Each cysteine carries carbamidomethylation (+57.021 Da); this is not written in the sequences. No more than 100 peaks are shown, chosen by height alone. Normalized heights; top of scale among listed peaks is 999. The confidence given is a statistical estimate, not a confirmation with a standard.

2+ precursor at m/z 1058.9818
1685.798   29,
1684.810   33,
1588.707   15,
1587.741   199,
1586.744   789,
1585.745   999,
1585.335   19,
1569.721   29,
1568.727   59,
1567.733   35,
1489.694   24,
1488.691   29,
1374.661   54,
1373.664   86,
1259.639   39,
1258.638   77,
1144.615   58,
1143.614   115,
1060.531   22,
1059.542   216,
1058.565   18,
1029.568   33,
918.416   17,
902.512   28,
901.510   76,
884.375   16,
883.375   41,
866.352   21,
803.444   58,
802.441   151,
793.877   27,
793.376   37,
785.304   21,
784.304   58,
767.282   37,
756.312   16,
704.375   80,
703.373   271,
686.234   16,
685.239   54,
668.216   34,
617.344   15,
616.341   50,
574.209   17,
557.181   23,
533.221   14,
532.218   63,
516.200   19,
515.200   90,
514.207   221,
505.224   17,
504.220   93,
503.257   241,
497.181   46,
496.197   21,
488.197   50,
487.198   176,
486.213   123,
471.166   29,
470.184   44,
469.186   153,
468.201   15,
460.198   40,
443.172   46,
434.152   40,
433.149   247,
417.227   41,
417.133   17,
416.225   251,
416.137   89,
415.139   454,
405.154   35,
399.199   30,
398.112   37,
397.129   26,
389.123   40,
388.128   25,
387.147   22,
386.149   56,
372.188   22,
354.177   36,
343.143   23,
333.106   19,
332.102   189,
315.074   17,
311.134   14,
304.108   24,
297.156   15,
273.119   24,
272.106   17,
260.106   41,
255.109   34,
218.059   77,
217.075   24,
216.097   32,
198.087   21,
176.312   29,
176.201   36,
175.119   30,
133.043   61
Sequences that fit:
#1 CGNTVPDDDNQVVSLSPGSR (confidence 99%)
Elemental formula: C84H137N27O35S
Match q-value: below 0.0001
Source protein: Laminin subunit beta-1 (Lamb1, P02469)
Position in protein: 643-662
Organism: Mus musculus
Observed mass: 2115.949 Da
Stretches of unproven order: C1-G2, P17-S19
Fragment matches: y1 = 175.12 | y4 = 416.23 | y5 = 503.26 | y6 = 616.34 | y7 = 703.37 | y8 = 802.44 | y9 = 901.51 | y10 = 1029.57 | y11 = 1143.61 | y12 = 1258.64 | y13 = 1373.66 | y14 = 1488.69 | y15 = 1585.75 | y15^2+ = 793.38 | y16 = 1684.81 | b2 = 218.06 | b3 = 332.10 | b4 = 433.15 | b5 = 532.22 | y4-NH3 = 399.20 | y15-H2O = 1567.73 | y15-NH3 = 1568.73 | b3-NH3 = 315.07 | b4-H2O = 415.14 | b5-H2O = 514.21 | a1 = 133.04 | a3 = 304.11 | a4 = 405.15 | a5 = 504.22 | internal-NT-H2O = 198.09 | internal-NT = 216.10 | internal-GNT-H2O = 255.11 | internal-GNT = 273.12 | internal-GNTV = 372.19 | internal-PDDDN = 557.18 | internal-PDDDNQ = 685.24 | b3 iso1 = 333.11 | y4 iso1 = 417.23 | b4 iso1 = 434.15 | a5 iso1 = 505.22 | b5 iso1 = 533.22 | y6 iso1 = 617.34 | y7 iso1 = 704.38 | y15^2+ iso1 = 793.88 | y8 iso1 = 803.44 | y9 iso1 = 902.51 | y11 iso1 = 1144.62 | y12 iso1 = 1259.64 | y13 iso1 = 1374.66 | y14 iso1 = 1489.69 | y15-NH3 iso1 = 1569.72 | y15 iso1 = 1586.74 | y15 iso2 = 1587.74

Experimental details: Derived from Mus musculus. The digestion used trypsin. Setup: Orbitrap Exploris 480, HCD.